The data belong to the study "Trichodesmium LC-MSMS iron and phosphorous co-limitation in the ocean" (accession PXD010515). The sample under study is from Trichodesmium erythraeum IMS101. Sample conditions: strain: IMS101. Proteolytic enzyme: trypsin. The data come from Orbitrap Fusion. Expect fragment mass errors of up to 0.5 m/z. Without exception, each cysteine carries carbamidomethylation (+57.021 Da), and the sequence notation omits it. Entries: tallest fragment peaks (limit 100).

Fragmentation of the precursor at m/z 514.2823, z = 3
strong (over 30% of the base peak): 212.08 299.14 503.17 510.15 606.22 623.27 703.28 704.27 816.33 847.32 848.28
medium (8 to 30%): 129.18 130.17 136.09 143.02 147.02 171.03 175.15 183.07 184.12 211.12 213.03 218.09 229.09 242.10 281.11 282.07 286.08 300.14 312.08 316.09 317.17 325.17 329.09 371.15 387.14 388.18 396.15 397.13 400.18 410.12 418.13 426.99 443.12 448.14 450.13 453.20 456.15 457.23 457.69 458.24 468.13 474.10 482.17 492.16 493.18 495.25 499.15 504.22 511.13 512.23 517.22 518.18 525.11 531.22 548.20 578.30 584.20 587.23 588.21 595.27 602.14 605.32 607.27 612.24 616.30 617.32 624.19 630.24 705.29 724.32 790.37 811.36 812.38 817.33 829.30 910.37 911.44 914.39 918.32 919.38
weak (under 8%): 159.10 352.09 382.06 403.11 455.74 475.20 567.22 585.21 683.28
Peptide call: QGLPNLAGSSIDAVAK
ID confidence: firm
Other contenders: none found
Chemical formula: C66H113N19O23 | Explained intensity: 45% | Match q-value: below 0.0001 | Protein match: Transketolase (Tery_0450, Q119B5) | Location: 531-546 | Organism: Trichodesmium erythraeum | Precursor neutral mass: 1539.825 Da
Fragment annotation: y1+ (147.02), y3++ (159.10), y2+ (218.09), b3-H2O+ (281.11), b3+ (299.14), y3+ (317.17), y7++ (352.09), y4-NH3+ (371.15), y4+ (388.18), b4+ (396.15), b5-H2O+ (492.16), y5+ (503.17), y5+ isotope (504.22), b5+ (510.15), b5+ isotope (511.13), b6-H2O+ (605.32), b6-NH3+ (606.22), b6-NH3+ isotope (607.27), y6+ (616.30), y6+ isotope (617.32), b6+ (623.27), b6+ isotope (624.19), y7+ (703.28), y8+ (790.37), y9+ (847.32), y9+ isotope (848.28), y10+ (918.32), y10+ isotope (919.38)